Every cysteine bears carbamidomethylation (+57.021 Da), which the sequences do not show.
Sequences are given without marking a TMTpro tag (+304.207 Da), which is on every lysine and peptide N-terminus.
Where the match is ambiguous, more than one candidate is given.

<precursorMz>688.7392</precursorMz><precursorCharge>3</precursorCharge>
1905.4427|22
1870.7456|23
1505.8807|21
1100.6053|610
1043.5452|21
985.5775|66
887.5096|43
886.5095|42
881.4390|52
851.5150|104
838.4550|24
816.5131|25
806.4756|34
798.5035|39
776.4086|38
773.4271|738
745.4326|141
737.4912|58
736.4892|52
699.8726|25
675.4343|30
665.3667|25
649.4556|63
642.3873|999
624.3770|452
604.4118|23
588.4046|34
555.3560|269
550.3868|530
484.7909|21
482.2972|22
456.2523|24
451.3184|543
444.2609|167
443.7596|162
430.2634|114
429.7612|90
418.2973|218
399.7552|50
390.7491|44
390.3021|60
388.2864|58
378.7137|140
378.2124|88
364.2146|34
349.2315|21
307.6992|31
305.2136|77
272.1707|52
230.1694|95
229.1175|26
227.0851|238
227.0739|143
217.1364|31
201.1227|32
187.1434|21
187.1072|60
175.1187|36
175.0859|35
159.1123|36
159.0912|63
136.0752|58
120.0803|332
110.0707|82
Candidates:
* LHSMIVDLDSVVK	near certain, 99%
PTMs: only the fixed ones
Share of listed intensity explained: 72%
Species: Rattus norvegicus
Measured neutral mass: 2063.196 Da
Residues whose order the peaks leave open: none
Peak identities: [(110.0707, "immonium H"), (159.1123, "int SV-CO"), (187.1072, "int SV"), (201.1227, "int DL-CO"), (229.1175, "int DL"), (305.2136, "tag ion"), (378.2124, "b4-H2O^2"), (390.3021, "a1"), (418.2973, "b1"), (443.7596, "b5^2"), (444.2609, "b5^2 isotope"), (451.3184, "y1"), (550.3868, "y2"), (555.3560, "b2"), (624.3770, "b3-H2O"), (642.3873, "b3"), (649.4556, "y3"), (736.4892, "y4"), (745.4326, "a4"), (773.4271, "b4"), (851.5150, "y5"), (886.5095, "b5"), (887.5096, "b5 isotope"), (985.5775, "b6"), (1100.6053, "b7")]

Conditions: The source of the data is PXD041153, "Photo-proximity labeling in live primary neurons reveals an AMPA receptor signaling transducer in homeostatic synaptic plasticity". Sample organism: Rattus norvegicus. Sample details: material: primary neurons. Proteolysis: trypsin. Instrument | Orbitrap Exploris 480. Charge deconvolution was applied to those fragments whose charge was readable.